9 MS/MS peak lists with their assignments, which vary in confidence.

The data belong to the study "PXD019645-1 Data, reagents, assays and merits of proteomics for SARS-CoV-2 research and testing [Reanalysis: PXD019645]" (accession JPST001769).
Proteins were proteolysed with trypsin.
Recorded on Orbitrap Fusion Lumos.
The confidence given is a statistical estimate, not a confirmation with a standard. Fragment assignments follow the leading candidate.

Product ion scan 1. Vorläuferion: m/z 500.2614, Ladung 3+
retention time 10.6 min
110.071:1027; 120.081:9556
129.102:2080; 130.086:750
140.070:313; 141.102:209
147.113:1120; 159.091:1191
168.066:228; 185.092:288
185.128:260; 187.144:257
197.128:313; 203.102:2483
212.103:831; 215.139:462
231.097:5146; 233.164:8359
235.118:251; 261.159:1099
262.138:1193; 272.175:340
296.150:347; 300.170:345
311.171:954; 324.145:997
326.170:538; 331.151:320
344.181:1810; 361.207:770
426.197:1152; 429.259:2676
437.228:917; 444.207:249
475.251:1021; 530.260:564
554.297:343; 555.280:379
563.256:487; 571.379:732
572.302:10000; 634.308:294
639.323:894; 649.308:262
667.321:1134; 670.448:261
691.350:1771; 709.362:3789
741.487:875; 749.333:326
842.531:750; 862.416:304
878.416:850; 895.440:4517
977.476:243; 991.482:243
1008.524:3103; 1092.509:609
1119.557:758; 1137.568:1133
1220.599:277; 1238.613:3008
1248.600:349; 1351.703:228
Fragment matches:
m/z 147.113: y1
m/z 262.138: y2
m/z 361.207: y3
m/z 475.251: y4
m/z 572.302: y5
m/z 709.362: y6
m/z 895.440: y7
m/z 1008.524: y8
m/z 1137.568: y9
m/z 1238.613: y10
m/z 1351.703: y11
m/z 261.159: b2
m/z 129.102: y1-H2O
m/z 130.086: y1-NH3
m/z 344.181: y3-NH3
m/z 554.297: y5-H2O
m/z 555.280: y5-NH3
m/z 691.350: y6-H2O
m/z 878.416: y7-NH3
m/z 1119.557: y9-H2O
m/z 1220.599: b10-NH3
m/z 233.164: a2
m/z 187.144: internal IT-CO
m/z 197.128: internal IT-H2O
m/z 203.102: internal TE-CO
m/z 212.103: internal PN
m/z 215.139: internal IT
m/z 231.097: internal TE
m/z 235.118: internal HP
m/z 272.175: internal IW-CO
m/z 296.150: internal WH-CO
m/z 300.170: internal IW
m/z 311.171: internal PNV
m/z 324.145: internal WH
m/z 426.197: internal PNVD
m/z 437.228: internal IWH
m/z 530.260: internal TEIW
m/z 110.071: imm. H
m/z 120.081: imm. F
m/z 159.091: imm. W
Ranked matches:
- FITEIWHPNVDK 99%

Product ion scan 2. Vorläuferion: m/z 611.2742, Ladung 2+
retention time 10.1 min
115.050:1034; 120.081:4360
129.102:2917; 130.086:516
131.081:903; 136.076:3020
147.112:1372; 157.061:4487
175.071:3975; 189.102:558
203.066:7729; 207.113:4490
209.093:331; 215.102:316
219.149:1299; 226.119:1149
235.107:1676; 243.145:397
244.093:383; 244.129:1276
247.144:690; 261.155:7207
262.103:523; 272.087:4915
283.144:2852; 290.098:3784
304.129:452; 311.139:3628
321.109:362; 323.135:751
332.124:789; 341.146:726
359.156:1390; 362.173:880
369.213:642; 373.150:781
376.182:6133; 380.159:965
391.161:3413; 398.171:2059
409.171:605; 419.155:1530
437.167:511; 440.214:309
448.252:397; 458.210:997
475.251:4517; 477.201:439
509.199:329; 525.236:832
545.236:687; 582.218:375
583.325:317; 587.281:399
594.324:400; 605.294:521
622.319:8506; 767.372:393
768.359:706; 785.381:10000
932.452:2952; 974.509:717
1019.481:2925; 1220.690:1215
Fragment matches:
m/z 147.112: y1
m/z 261.155: y2
m/z 376.182: y3
m/z 475.251: y4
m/z 622.319: y5
m/z 785.381: y6
m/z 932.452: y7
m/z 1019.481: y8
m/z 203.066: b2
m/z 290.098: b3
m/z 437.167: b4
m/z 129.102: y1-H2O
m/z 130.086: y1-NH3
m/z 243.145: y2-H2O
m/z 244.129: y2-NH3
m/z 359.156: y3-NH3
m/z 605.294: y5-NH3
m/z 767.372: y6-H2O
m/z 768.359: y6-NH3
m/z 272.087: b3-H2O
m/z 419.155: b4-H2O
m/z 582.218: b5-H2O
m/z 175.071: a2
m/z 262.103: a3
m/z 409.171: a4
m/z 207.113: internal SF-CO
m/z 215.102: internal VD
m/z 219.149: internal FV-CO
m/z 235.107: internal SF
m/z 247.144: internal FV
m/z 283.144: internal FY-CO
m/z 311.139: internal FY
m/z 362.173: internal FVD
m/z 380.159: internal SFY-H2O
m/z 398.171: internal SFY
m/z 458.210: internal FYF
m/z 525.236: internal YFVD
m/z 545.236: internal SFYF
m/z 120.081: imm. F
m/z 136.076: imm. Y
Ranked matches:
- SDSFYFVDNK 99%

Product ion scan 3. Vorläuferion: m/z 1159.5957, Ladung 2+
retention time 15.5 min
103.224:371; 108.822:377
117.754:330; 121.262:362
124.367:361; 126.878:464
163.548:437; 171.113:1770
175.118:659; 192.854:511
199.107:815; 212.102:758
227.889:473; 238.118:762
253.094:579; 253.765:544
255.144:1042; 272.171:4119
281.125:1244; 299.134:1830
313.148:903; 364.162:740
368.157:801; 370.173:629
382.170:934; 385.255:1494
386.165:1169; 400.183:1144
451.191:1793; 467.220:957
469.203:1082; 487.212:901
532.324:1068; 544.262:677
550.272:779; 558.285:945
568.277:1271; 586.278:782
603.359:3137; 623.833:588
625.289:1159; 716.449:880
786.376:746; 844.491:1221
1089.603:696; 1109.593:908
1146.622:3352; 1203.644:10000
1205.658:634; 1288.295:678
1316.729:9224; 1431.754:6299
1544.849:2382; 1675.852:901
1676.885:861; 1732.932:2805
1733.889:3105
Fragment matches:
m/z 175.118: y1
m/z 272.171: y2
m/z 385.255: y3
m/z 532.324: y4
m/z 603.359: y5
m/z 716.449: y6
m/z 844.491: y7
m/z 1089.603: y10
m/z 1146.622: y11
m/z 1203.644: y12
m/z 1316.729: y13
m/z 1431.754: y14
m/z 1544.849: y15
m/z 199.107: b2
m/z 313.148: b4
m/z 400.183: b5
m/z 487.212: b6
m/z 586.278: b7
m/z 255.144: y2-NH3
m/z 238.118: b3-H2O
m/z 382.170: b5-H2O
m/z 469.203: b6-H2O
m/z 568.277: b7-H2O
m/z 625.289: b8-H2O
m/z 171.113: a2
m/z 558.285: a7
m/z 212.102: internal PGG
m/z 299.134: internal PGGS
m/z 386.165: internal PGGSS
Ranked matches:
- TPGGSSVGMLDLGGGSTQIAFLPR 99%

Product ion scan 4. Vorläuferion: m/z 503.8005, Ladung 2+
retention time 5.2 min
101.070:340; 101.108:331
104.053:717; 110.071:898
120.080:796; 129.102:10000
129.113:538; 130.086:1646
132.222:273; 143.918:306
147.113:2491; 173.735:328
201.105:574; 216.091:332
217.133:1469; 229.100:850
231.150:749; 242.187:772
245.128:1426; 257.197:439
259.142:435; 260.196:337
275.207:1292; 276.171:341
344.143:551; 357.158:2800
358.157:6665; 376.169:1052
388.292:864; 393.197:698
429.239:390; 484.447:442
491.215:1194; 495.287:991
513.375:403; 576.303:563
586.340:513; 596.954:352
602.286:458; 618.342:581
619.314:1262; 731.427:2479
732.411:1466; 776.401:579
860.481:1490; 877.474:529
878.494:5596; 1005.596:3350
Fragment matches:
m/z 147.113: y1
m/z 275.207: y2
m/z 388.292: y3
m/z 618.342: y5
m/z 731.427: y6
m/z 878.494: y7
m/z 276.171: b2
m/z 619.314: b5
m/z 860.481: b7
m/z 129.102: y1-H2O
m/z 130.086: y1-NH3
m/z 257.197: y2-H2O
m/z 259.142: b2-NH3
m/z 602.286: b5-NH3
m/z 101.108: a1
m/z 495.287: prec-NH3++
m/z 344.143: internal LDD
m/z 491.215: internal FLDD
m/z 120.080: imm. F
Ranked matches:
- KFLDDIKK 99%

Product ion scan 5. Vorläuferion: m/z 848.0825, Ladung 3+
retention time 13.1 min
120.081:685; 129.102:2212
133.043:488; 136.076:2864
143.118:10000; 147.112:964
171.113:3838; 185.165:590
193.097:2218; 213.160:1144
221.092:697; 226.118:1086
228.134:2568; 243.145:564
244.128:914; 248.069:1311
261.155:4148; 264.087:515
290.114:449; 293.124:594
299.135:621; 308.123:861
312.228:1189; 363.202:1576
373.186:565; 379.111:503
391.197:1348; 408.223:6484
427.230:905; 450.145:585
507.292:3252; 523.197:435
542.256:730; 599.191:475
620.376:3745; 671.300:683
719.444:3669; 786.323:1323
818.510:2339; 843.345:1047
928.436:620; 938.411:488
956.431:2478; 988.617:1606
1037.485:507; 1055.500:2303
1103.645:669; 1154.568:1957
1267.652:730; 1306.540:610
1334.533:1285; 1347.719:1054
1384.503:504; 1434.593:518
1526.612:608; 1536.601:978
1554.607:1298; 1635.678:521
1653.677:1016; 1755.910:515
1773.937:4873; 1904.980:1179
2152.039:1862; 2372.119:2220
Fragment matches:
m/z 147.112: y1
m/z 261.155: y2
m/z 408.223: y3
m/z 507.292: y4
m/z 620.376: y5
m/z 719.444: y6
m/z 818.510: y7
m/z 988.617: y9
m/z 1103.645: y10
m/z 1347.719: y12
m/z 1773.937: y16
m/z 1904.980: y17
m/z 2152.039: y19
m/z 2372.119: y21
m/z 171.113: b2
m/z 228.134: b3
m/z 391.197: b4
m/z 1554.607: b14
m/z 129.102: y1-H2O
m/z 243.145: y2-H2O
m/z 244.128: y2-NH3
m/z 1755.910: y16-H2O
m/z 373.186: b4-H2O
m/z 1536.601: b14-H2O
m/z 143.118: a2
m/z 363.202: a4
m/z 185.165: internal LV-CO
m/z 193.097: internal GY-CO
m/z 213.160: internal LV
m/z 221.092: internal GY
m/z 248.069: internal SC(+57.02)
m/z 290.114: internal GYS-H2O
m/z 299.135: internal PSN
m/z 308.123: internal GYS
m/z 312.228: internal LVV
m/z 379.111: internal SC(+57.02)M
m/z 427.230: internal PSNK
m/z 542.256: internal PSNKD
m/z 671.300: internal PSNKDE
m/z 120.081: imm. F
m/z 133.043: imm. C(cam)
m/z 136.076: imm. Y
Ranked matches:
- AVGYSC(+57.02)MPSNKDEDGLVVLVFNK 99%

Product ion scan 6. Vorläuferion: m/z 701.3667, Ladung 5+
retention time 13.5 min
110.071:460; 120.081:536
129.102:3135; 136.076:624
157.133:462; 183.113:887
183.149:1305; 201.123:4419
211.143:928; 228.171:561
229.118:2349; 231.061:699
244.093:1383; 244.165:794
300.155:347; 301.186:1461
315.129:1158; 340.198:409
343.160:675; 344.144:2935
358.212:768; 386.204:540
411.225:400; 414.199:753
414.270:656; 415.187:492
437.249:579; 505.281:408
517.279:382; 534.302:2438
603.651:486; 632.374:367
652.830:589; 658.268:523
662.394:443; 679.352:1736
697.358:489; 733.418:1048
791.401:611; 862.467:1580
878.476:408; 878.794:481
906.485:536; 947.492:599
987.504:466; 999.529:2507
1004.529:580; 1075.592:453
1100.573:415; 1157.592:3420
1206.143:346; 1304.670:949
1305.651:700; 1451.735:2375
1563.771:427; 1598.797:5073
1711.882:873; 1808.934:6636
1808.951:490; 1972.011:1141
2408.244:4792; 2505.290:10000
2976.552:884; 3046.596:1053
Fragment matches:
m/z 244.165: y2
m/z 301.186: y3
m/z 414.270: y4
m/z 632.374: y6
m/z 733.418: y7
m/z 862.467: y8
m/z 999.529: y9
m/z 1100.573: y10
m/z 1157.592: y11
m/z 1304.670: y12
m/z 652.830: y12++
m/z 1451.735: y13
m/z 1598.797: y14
m/z 1711.882: y15
m/z 1808.934: y16
m/z 603.651: y16+++
m/z 1972.011: y17
m/z 2408.244: y21
m/z 2505.290: y22
m/z 878.476: y23+++
m/z 3046.596: y28
m/z 229.118: b2
m/z 344.144: b3
m/z 129.102: y1-H2O
m/z 358.212: y7-H2O++
m/z 201.123: a2
m/z 183.149: internal PI-CO
m/z 211.143: internal PI
m/z 228.171: internal VK
m/z 231.061: internal DD
m/z 244.093: internal ADG
m/z 300.155: internal DIA
m/z 315.129: internal ADGA
m/z 340.198: internal PNK
m/z 343.160: internal DGAV
m/z 437.249: internal PPNK
m/z 505.281: internal PIFF
m/z 534.302: internal PPPNK
m/z 110.071: imm. H
m/z 120.081: imm. F
m/z 136.076: imm. Y
Ranked matches:
- IDDIADGAVKPPPNKYPIFFFGTHETAFLGPK 99%

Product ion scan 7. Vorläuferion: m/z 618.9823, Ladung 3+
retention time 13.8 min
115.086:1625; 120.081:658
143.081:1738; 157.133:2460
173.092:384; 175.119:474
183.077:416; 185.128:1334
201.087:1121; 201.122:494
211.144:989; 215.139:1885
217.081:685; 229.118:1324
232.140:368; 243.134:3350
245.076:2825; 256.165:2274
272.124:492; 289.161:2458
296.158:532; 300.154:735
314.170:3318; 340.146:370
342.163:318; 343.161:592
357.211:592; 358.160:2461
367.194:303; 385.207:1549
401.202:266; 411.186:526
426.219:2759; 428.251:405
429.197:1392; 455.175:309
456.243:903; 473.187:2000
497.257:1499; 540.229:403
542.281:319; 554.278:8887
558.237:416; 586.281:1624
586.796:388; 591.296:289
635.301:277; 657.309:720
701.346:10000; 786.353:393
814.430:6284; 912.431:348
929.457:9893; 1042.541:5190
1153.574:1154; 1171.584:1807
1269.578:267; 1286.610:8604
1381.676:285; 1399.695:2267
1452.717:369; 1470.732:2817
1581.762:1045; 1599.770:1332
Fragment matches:
m/z 175.119: y1
m/z 232.140: y2
m/z 289.161: y3
m/z 426.219: y4
m/z 497.257: y5
m/z 554.278: y6
m/z 701.346: y7
m/z 814.430: y8
m/z 929.457: y9
m/z 1042.541: y10
m/z 1171.584: y11
m/z 1286.610: y12
m/z 1399.695: y13
m/z 1470.732: y14
m/z 1599.770: y15
m/z 143.081: b2
m/z 256.165: b3
m/z 385.207: b4
m/z 456.243: b5
m/z 912.431: y9-NH3
m/z 1153.574: y11-H2O
m/z 1269.578: y12-NH3
m/z 635.301: y12-NH3++
m/z 1381.676: y13-H2O
m/z 1452.717: y14-H2O
m/z 1581.762: y15-H2O
m/z 367.194: b4-H2O
m/z 115.086: a2
m/z 357.211: a4
m/z 428.251: a5
m/z 157.133: internal AL-CO
m/z 173.092: internal EA-CO
m/z 183.077: internal EA-H2O
m/z 185.128: internal AL
m/z 201.087: internal EA
m/z 201.122: internal ID-CO
m/z 215.139: internal LE-CO
m/z 217.081: internal DE-CO
m/z 229.118: internal ID
m/z 243.134: internal LE
m/z 245.076: internal DE
m/z 296.158: internal ALE-H2O
m/z 300.154: internal AID
m/z 314.170: internal ALE
m/z 358.160: internal IDE
m/z 429.197: internal EAID
m/z 473.187: internal DELD
m/z 120.081: imm. F
Ranked matches:
- AALEAIDELDLFGAHGGR 99%

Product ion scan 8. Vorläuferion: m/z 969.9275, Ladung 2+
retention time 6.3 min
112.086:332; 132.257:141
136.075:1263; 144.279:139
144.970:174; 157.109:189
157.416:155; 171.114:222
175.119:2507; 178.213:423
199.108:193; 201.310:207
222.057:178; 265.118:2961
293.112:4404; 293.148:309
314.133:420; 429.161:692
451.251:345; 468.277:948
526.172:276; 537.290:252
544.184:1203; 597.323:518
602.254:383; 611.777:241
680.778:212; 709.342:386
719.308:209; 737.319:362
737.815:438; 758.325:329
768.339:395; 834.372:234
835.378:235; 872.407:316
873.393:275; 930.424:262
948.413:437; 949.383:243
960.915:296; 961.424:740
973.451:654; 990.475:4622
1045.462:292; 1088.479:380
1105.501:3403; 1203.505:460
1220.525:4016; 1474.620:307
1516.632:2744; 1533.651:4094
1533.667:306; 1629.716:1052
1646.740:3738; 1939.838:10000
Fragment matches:
m/z 175.119: y1
m/z 468.277: y3
m/z 597.323: y4
m/z 990.475: y7
m/z 1105.501: y8
m/z 1220.525: y9
m/z 1533.651: y12
m/z 1646.740: y13
m/z 293.112: b2
m/z 949.383: b8
m/z 157.109: y1-H2O
m/z 451.251: y3-NH3
m/z 709.342: y5-NH3
m/z 872.407: y6-NH3
m/z 973.451: y7-NH3
m/z 1088.479: y8-NH3
m/z 1203.505: y9-NH3
m/z 602.254: y9-NH3++
m/z 1516.632: y12-NH3
m/z 758.325: y12-H2O++
m/z 1629.716: y13-NH3
m/z 265.118: a2
m/z 960.915: prec-H2O++
m/z 961.424: prec-NH3++
m/z 171.114: internal PT-CO
m/z 199.108: internal PT
m/z 314.133: internal PTD
m/z 429.161: internal PTDD
m/z 112.086: imm. R-NH3
m/z 136.075: imm. Y
Ranked matches:
- YELPTDDDTYEEHRR 99%

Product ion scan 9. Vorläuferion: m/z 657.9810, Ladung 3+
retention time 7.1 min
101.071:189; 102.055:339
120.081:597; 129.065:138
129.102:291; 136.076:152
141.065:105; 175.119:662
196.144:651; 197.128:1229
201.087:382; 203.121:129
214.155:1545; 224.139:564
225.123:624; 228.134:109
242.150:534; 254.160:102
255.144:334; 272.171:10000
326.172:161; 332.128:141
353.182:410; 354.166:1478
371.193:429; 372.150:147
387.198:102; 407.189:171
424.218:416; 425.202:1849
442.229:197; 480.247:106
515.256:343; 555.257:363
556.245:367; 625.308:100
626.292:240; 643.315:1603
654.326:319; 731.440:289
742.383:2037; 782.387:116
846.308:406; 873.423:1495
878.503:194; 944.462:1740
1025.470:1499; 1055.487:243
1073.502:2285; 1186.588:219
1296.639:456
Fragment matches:
m/z 731.440: y7
m/z 878.503: y8
m/z 846.308: b7
m/z 129.102: y1-H2O
m/z 101.071: imm. Q
m/z 102.055: imm. E
m/z 120.081: imm. F
Ranked matches:
- KEENDDDFTFGQSALKK 60%